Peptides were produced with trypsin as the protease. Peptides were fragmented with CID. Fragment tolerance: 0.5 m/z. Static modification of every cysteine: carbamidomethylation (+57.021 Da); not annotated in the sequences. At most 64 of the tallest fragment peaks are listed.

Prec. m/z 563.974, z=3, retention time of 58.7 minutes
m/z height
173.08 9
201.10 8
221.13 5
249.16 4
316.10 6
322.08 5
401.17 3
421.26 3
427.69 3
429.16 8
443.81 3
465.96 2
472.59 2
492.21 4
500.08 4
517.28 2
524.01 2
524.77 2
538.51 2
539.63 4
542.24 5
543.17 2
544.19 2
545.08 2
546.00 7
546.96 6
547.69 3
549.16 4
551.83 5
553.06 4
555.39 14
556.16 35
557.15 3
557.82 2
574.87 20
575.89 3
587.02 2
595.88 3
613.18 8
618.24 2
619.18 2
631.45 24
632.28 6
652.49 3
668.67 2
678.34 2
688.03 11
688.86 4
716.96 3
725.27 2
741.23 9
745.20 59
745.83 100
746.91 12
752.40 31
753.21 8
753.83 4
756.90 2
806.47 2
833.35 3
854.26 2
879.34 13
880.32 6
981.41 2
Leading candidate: SLDIIGFGTGPDLEKK
Certainty: very strong
Other candidates: none
Modified residues: none
Observed mass: 1688.900 Da
Order taken from the database: S1-L2, G6-D12, L13-K16
Peak labels: 745.83 y14(2+) | 631.45 y12(2+) | 574.87 y11(2+) | 688.03 y13(2+) | 173.08 a2 | 201.10 b2 | 429.16 b4 | 316.10 b3 | 542.24 b5 | 517.28 y4 | 543.17 b5+i